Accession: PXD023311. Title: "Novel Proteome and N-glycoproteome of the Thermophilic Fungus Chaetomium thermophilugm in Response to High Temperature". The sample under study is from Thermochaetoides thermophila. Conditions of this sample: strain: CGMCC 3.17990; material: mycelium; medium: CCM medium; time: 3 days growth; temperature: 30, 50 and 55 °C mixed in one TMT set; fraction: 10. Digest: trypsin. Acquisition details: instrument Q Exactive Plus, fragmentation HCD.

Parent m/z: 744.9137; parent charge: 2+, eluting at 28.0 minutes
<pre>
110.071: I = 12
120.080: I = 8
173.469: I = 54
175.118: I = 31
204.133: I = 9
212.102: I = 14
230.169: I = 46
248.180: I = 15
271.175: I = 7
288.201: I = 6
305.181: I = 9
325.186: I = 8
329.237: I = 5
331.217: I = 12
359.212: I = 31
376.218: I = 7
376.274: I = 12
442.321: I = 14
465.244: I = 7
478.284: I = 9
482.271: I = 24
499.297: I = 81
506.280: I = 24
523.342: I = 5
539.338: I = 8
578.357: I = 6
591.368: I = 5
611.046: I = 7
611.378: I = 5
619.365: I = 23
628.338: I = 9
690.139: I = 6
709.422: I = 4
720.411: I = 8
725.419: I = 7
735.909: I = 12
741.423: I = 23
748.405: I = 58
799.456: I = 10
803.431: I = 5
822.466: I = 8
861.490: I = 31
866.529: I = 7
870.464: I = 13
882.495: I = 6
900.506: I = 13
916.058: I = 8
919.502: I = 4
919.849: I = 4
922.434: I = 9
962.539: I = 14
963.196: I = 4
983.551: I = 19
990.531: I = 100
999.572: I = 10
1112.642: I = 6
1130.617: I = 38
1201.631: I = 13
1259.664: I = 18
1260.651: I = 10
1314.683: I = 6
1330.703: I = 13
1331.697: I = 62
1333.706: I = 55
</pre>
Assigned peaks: imm(F) 120.080; y1 175.118; PN internal 212.102; cleaved tag 230.169; y2-NH3 271.175; y2 288.201; PNI internal 325.186; a1 331.217; b1 359.212; a2 478.284; y4-NH3 482.271; y4 499.297; b2 506.280; a3 591.368; b3 619.365; y5 628.338; a4 720.411; precursor-H2O++ 735.909; y6 741.423; b4 748.405; b5 861.490; y7 870.464; a6 962.539; y8 983.551; b6 990.531; y9 1130.617; b8 1201.631
Rank 1: (+229.16)-EFLELEPNIR, probability 0.99
Theoretical neutral mass: 1487.8187 Da
Mass error: -3.9 ppm
Intensity explained: 60%
Bonds covered: 8 of 9
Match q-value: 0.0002
From protein: COP9 signalosome complex subunit 1 (CTHT_0024380, G0S5D1)
Position in protein: 281-290
Observed mass: 1487.813 Da
Order not shown by the fragments: P7-N8